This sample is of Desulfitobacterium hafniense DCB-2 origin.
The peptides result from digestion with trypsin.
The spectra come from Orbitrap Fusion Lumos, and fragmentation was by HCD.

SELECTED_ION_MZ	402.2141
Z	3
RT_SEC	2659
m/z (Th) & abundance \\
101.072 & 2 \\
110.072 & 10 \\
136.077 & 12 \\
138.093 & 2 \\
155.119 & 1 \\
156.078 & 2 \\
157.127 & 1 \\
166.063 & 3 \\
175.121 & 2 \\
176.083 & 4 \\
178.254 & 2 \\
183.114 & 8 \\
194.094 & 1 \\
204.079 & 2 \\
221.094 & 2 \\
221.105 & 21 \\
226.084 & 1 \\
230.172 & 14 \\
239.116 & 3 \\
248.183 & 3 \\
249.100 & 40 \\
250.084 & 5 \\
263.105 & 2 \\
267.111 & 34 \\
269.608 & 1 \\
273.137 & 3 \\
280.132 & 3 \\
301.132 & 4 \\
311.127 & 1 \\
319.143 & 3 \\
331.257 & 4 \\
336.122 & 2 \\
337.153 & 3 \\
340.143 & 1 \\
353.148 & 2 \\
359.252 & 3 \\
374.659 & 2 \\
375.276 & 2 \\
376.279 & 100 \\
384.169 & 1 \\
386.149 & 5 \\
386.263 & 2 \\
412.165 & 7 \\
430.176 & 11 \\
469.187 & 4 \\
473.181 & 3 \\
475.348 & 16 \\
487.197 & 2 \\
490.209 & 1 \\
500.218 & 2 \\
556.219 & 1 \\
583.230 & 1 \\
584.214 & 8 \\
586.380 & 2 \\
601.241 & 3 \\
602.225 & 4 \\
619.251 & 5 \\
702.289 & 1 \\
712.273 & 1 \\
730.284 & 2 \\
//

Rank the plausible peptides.
EHYGDQVK[TMT6plex]
P(correct): 99%

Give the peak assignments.
immonium Q at 101.072 | immonium H at 110.072 | immonium Y at 136.077 | internal-YG at 221.094 | tag ion at 230.172 | a2 at 239.116 | b2-H2O at 249.100 | b2 at 267.111 | internal-HY-CO at 273.137 | internal-HY at 301.132 | internal-YGD at 336.122 | y1-NH3 at 359.252 | y1 at 376.279 | b3-H2O at 412.165 | b3 at 430.176 | b4-H2O at 469.187 | internal-HYGD at 473.181 | y2 at 475.348 | b4 at 487.197 | b5-H2O at 584.214 | y3-NH3 at 586.380 | b5 at 602.225 | a6 at 702.289 | b6-H2O at 712.273 | b6 at 730.284

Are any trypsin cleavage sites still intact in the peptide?
No missed cleavages.

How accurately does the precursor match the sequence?
The m/z should be 402.2102 in theory, so the error is +9.8 ppm.